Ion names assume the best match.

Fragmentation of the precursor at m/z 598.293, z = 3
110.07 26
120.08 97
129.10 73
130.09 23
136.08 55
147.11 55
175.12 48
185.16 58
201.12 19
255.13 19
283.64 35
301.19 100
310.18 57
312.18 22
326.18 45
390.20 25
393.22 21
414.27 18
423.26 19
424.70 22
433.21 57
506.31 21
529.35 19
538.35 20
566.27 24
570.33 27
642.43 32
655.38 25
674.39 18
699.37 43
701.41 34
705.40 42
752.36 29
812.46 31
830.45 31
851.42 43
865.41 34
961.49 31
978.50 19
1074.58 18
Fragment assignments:
  175.12 y(1)
  312.18 y(2)
  538.35 y(4)
  701.41 y(5)
  830.45 y(6)
  961.49 y(7)
  1074.58 y(8)
  812.46 y(6)-H2O
  310.18 b(3)-H2O
  185.16 a(2)
  110.07 H immonium
  136.08 Y immonium
Candidate sequences:
1. IVDDM(+15.99)ELMEYLIHR (almost certain)
Share of listed intensity explained: 30%
Bonds covered: 7 of 13
Stretches of unproven order: I1-E6

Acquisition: Peptides were generated by digestion with trypsin. Run on Orbitrap Exploris 480, fragmented with HCD.